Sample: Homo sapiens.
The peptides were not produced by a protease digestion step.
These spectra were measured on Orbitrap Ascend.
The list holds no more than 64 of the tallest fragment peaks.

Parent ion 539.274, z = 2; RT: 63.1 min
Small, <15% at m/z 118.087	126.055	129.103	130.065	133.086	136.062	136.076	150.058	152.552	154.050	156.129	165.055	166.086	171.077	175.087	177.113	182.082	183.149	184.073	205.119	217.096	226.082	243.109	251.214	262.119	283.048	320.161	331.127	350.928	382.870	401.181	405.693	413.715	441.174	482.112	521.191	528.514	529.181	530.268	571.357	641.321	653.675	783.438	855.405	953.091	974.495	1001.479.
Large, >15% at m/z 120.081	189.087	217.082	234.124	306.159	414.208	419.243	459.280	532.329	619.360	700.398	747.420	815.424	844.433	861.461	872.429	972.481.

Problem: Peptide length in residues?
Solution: Peptide length = 9 residues.

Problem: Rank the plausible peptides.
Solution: SENQSLLRM, high

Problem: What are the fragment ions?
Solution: [(150.058, "y1"), (189.087, "a2"), (217.082, "b2"), (243.109, "NQ internal"), (306.159, "y2"), (331.127, "b3"), (419.243, "y3"), (441.174, "b4-H2O"), (530.268, "parent-H2O++"), (532.329, "y4"), (619.360, "y5"), (747.420, "y6"), (844.433, "y7-NH3"), (861.461, "y7")]

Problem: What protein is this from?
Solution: Sarcoplasmic/endoplasmic reticulum calcium ATPase 1 (ATP2A1, O14983), residues 917 to 925 (other genes whose proteins hold it: 2).

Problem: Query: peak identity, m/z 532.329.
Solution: For m/z 532.329, the assignment is y4: the last 4 residues (LLRM), charge 1+.

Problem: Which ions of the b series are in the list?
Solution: b2 and b3.